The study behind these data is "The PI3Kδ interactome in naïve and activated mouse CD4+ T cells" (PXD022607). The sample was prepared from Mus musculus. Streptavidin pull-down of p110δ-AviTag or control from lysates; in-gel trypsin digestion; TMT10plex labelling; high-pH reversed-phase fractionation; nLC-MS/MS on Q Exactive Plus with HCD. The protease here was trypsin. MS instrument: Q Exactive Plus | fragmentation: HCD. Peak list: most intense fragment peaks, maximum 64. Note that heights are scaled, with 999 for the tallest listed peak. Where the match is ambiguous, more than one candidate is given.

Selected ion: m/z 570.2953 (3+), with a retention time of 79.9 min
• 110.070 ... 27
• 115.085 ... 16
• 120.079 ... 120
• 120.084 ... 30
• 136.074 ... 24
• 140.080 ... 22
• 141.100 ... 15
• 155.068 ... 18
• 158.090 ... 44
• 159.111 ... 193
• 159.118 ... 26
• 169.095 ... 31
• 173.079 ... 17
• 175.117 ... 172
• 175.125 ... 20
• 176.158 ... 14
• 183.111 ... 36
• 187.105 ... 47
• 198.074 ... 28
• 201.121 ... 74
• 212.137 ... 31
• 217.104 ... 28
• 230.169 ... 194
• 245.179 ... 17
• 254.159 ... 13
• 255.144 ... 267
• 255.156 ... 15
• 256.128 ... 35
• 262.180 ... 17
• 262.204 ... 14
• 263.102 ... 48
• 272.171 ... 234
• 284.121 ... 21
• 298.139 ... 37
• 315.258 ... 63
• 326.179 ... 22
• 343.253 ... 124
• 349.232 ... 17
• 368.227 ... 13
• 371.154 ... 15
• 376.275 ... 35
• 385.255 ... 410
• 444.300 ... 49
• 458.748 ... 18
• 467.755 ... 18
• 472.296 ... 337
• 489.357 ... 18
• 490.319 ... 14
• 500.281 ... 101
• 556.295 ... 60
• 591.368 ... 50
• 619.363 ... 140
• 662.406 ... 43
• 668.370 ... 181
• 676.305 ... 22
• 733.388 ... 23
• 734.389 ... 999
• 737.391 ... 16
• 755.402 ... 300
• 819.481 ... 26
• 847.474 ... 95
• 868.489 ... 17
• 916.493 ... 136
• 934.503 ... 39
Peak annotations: none made
Candidates: unidentified
Precursor neutral mass: 1707.864 Da